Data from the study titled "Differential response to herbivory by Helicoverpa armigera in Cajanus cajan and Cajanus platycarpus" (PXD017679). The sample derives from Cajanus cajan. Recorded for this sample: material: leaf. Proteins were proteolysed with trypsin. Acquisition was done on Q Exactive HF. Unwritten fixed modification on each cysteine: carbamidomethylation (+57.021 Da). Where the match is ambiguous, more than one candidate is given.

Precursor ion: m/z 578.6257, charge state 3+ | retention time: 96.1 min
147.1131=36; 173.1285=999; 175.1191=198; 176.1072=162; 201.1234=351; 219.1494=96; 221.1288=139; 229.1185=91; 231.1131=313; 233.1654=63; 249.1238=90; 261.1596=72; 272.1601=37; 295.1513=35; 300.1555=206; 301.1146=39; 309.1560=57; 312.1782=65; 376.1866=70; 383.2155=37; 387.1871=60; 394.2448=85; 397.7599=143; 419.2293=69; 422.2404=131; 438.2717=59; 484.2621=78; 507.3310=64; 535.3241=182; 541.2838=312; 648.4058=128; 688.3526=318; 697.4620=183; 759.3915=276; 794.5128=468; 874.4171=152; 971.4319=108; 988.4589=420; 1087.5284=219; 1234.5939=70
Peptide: SLADLFVNDAFGTAHR
Chance of being right: 99%
Elemental formula: C77H116N22O24 | Matched intensity: 64% | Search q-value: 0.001 | Source protein: Phosphoglycerate kinase (KK1_046179, A0A151QRT5) | Residues: 218-233 | Neutral mass: 1732.855 Da | Residues whose order the peaks leave open: S1-L2
What each peak is: 173.13 = a2 | 175.12 = y1 | 201.12 = b2 | 229.12 = internal DL | 233.17 = internal LF-CO | 261.16 = internal LF | 272.16 = b3 | 295.15 = y2-NH3 | 300.16 = internal LAD | 301.11 = internal NDA | 312.18 = y2 | 376.19 = internal DLF | 383.22 = y3 | 387.19 = b4 | 484.26 = y4 | 541.28 = y5 | 688.35 = y6 | 759.39 = y7 | 874.42 = y8 | 971.43 = y9-NH3 | 988.46 = y9 | 1087.53 = y10 | 1234.59 = y11